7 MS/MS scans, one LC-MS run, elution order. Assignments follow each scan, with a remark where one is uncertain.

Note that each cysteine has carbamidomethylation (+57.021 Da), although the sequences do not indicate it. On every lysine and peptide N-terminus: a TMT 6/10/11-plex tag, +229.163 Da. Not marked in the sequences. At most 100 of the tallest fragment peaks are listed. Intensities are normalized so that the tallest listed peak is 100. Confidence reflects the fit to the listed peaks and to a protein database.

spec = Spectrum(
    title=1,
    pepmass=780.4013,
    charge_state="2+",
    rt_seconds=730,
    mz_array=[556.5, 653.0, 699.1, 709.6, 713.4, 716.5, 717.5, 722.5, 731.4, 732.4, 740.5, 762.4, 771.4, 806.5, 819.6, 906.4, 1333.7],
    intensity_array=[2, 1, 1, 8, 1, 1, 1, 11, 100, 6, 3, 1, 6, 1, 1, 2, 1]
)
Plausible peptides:
1) RTS(ph)SGGGGGTGK: 55%
2) RT(ph)SSGGGGGTGK: 30%
3) RTSS(ph)GGGGGTGK: 5%
Too few site-determining ions to place the modification firmly.
Interpreted peaks under the best match:
p-H3PO4²⁺	731.4
p-H2O²⁺	771.4
b3-H3PO4	556.5

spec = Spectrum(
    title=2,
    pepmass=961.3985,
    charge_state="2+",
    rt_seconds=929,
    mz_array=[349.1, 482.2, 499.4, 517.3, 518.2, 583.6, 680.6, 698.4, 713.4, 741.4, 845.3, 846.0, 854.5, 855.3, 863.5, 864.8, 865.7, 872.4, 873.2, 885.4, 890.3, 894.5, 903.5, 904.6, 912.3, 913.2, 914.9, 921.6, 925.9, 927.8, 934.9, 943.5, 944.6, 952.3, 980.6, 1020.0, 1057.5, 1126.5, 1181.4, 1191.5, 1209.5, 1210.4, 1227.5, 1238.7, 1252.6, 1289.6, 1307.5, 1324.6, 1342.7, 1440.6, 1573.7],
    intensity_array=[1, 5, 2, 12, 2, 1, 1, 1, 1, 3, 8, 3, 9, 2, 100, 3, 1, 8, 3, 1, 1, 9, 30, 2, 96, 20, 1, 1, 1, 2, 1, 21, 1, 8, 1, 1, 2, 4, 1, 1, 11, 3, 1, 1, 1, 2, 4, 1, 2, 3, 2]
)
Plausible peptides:
1) HDTSASTQS(ph)T(ph)PASSR: 60%
2) HDTSAS(ph)TQST(ph)PASSR: 15%
3) HDTSAST(ph)QST(ph)PASSR: 5%
4) anything else: 20%
Too few site-determining ions to place the modification firmly.
Interpreted peaks under the best match:
p-H3PO4²⁺	912.3
y5	517.3
p-H2O²⁺	952.3
b2	482.2
b9-H3PO4	1126.5
b10-H3PO4	1307.5
b5	741.4
y13	1440.6
y13-H3PO4	1342.7
y5 13C	518.2

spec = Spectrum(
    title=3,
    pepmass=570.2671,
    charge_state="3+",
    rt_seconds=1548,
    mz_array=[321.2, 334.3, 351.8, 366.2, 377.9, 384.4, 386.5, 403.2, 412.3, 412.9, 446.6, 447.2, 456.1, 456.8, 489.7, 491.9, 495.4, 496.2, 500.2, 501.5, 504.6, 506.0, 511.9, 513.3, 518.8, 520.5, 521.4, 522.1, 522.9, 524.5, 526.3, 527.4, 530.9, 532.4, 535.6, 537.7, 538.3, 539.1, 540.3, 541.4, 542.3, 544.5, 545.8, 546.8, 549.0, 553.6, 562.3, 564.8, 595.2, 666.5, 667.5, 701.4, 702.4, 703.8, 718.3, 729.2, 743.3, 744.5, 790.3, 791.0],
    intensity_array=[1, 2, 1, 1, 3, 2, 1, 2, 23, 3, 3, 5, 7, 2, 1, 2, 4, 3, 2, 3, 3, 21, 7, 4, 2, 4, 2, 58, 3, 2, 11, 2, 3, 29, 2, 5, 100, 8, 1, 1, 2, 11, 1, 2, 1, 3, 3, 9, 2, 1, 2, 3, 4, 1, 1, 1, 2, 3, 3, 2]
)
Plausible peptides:
1) DQGHSS(ph)SPTGSLAR: 30%
2) DQGHSSS(ph)PTGSLAR: 25%
3) DQGHS(ph)SSPTGSLAR: 15%
4) anything else: 30%
Too few site-determining ions to place the modification firmly.
Interpreted peaks under the best match:
y10²⁺	522.1
b6-H3PO4²⁺	412.3
b8-H2O²⁺	544.5
y7	701.4

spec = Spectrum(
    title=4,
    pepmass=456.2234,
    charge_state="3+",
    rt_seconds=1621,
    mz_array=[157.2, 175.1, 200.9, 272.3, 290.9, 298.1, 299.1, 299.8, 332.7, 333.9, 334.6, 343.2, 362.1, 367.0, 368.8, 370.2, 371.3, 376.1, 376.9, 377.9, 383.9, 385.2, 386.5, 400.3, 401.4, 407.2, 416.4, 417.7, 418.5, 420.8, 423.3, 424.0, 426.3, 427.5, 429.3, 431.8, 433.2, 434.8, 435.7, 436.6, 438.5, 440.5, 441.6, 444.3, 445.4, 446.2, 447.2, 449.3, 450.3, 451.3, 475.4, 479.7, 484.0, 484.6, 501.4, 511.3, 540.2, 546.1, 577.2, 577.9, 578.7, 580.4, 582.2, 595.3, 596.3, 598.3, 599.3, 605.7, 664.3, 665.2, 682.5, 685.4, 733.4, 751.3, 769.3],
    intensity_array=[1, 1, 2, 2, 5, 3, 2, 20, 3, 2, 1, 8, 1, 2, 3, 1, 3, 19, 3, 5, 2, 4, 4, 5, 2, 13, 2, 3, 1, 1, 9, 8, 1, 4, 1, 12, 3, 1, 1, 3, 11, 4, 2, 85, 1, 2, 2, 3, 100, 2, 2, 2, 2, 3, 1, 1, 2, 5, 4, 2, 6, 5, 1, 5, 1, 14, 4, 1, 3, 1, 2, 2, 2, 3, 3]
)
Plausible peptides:
1) S(ph)PTSSPTPQR: 95%
Interpreted peaks:
p-H2O³⁺	450.3
y5²⁺	299.8
b5-H2O²⁺	376.1
y5	598.3
p-H3PO4³⁺	424.0
y6²⁺	343.2
y3	400.3
b3	595.3
y5 13C	599.3
b5	769.3
b4-H2O	664.3
y3 13C	401.4
b3 13C	596.3
b4-H2O 13C	665.2

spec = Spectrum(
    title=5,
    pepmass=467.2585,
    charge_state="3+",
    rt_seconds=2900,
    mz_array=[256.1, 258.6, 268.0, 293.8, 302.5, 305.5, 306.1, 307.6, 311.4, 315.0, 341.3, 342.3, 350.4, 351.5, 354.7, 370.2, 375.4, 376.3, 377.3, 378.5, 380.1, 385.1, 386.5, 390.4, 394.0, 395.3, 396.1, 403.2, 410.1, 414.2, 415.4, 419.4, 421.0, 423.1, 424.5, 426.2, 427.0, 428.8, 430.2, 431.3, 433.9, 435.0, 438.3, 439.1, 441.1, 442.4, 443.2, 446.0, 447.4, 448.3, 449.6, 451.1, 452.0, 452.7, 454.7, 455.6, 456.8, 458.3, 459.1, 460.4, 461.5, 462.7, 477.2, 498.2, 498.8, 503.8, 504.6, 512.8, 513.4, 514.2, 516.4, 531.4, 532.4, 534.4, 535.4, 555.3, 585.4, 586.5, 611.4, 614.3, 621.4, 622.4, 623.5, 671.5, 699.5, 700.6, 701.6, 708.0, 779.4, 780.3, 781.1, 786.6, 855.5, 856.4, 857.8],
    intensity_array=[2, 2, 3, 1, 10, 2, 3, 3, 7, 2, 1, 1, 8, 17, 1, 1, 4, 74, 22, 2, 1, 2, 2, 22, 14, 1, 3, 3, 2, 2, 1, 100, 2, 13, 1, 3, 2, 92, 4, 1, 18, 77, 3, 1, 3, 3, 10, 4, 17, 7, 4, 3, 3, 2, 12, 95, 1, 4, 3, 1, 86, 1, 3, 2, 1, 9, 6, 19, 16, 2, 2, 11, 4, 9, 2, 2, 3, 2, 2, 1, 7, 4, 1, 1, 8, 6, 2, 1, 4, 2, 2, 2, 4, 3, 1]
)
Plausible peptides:
1) TVT(ph)PASSAK: 65%
2) TVTPASS(ph)AK: 20%
3) T(ph)VTPASSAK: 5%
Too few site-determining ions to place the modification firmly.
Interpreted peaks under the best match:
p-H2O³⁺	461.5
p-H3PO4³⁺	435.0
y1	376.3
y1 13C	377.3
b5²⁺	390.4
b8²⁺	512.8
b6²⁺	433.9
y2	447.4
y4-H2O²⁺	302.5
b8-H2O²⁺	503.8
y3	534.4
y4	621.4
y4²⁺	311.4
b5	779.4
b7-H3PO4	855.5
b3	611.4
b5 13C	780.3

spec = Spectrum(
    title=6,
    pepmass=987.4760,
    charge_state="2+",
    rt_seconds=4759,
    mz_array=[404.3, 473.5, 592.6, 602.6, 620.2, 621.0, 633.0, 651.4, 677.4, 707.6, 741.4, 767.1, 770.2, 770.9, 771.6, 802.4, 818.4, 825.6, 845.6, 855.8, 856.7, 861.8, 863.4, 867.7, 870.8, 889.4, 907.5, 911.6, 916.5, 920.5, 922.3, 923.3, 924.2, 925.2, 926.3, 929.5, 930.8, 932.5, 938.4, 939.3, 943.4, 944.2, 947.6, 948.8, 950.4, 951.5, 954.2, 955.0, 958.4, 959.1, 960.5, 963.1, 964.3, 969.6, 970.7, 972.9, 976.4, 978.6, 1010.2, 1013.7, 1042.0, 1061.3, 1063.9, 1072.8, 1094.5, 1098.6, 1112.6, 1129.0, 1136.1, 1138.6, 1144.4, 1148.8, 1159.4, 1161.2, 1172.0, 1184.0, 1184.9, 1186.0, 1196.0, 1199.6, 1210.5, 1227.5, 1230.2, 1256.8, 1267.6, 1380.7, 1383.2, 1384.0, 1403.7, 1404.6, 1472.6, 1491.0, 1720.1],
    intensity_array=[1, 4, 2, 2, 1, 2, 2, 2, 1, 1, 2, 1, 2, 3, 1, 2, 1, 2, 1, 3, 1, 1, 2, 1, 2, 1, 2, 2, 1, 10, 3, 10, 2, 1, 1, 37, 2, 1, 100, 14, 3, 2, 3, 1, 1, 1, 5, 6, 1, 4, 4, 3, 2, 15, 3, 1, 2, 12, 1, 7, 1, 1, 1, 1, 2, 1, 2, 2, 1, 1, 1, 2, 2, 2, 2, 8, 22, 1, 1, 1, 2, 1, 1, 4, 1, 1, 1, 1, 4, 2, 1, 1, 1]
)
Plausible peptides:
1) SSS(ph)FGSVSTSSTSSK: 60%
2) S(ph)SSFGSVSTSSTSSK: 30%
3) SS(ph)SFGSVSTSSTSSK: 10%
Too few site-determining ions to place the modification firmly.
Interpreted peaks under the best match:
p-H3PO4²⁺	938.4
p-H2O²⁺	978.6
y8	1013.7
y12	1403.7
y11	1256.8
b3-H3PO4	473.5
b7-H2O	943.4
b7-H3PO4	863.4
y9	1112.6
y6	825.6
y12 13C	1404.6
b5-H3PO4	677.4

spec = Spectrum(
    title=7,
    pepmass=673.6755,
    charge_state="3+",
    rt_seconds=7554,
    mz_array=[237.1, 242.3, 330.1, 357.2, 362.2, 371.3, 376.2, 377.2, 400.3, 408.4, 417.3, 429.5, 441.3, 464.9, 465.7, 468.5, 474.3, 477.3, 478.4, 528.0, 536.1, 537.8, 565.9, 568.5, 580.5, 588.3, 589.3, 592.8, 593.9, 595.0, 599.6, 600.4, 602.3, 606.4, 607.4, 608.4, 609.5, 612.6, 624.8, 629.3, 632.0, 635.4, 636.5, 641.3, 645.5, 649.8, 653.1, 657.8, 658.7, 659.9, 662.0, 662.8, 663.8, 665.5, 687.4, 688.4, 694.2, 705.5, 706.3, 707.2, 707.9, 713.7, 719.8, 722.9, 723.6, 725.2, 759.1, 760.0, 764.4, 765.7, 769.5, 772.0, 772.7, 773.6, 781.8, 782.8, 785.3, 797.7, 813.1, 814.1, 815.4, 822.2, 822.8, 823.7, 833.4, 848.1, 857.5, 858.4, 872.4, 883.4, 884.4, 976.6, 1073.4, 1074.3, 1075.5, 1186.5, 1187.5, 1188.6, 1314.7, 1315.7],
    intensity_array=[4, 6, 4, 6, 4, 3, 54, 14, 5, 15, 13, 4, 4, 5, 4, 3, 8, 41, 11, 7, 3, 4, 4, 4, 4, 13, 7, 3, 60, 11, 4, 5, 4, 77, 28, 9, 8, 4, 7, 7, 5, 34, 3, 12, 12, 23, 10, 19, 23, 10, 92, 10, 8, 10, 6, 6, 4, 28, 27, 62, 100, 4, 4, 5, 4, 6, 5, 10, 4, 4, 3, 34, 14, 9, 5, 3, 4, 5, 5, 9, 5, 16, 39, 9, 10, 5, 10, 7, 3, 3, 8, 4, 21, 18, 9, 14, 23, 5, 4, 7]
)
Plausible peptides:
1) METS(ph)VSEIQVETK: 55%
2) MET(ph)SVSEIQVETK: 30%
3) METSVS(ph)EIQVETK: 10%
Too few site-determining ions to place the modification firmly.
Interpreted peaks under the best match:
y3	606.4
b10²⁺	707.2
b8²⁺	593.9
y1	376.2
y2	477.3
b12²⁺	822.8
b11²⁺	772.0
y4	705.5
y3 13C	607.4
b7	1073.4
b9²⁺	657.8
b8	1186.5
y1 13C	377.2
y5²⁺	417.3
y3-H2O	588.3
p-H3PO4³⁺	641.3
y2 13C	478.4
b5	857.5
y5	833.4
b5 13C	858.4
b10-H3PO4	1315.7
y4-NH3	688.4
y4-H2O	687.4
y5-H2O	815.4
b11-H3PO4²⁺	722.9
b9	1314.7

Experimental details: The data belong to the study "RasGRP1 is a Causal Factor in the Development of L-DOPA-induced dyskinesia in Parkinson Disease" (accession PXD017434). The sample material stems from Mus musculus. The study asks how striatal RasGRP1 contributes to L-DOPA-induced dyskinesia in a 6-hydroxydopamine lesioned mouse model of Parkinson disease. Striatum from wild type and RasGRP1 knockout mice treated with L-DOPA was analysed by TMT-labelled phosphoproteomics, with both genotypes multiplexed in each plex. Sample details: material: striatum; treatment: L-DOPA; extract: phosphopeptide enrichment (Fe-NTA). The digesting enzyme was trypsin. Recorded with CID fragmentation (instrument: Orbitrap Fusion). Fragment masses are of low resolution, good to about 0.5 m/z.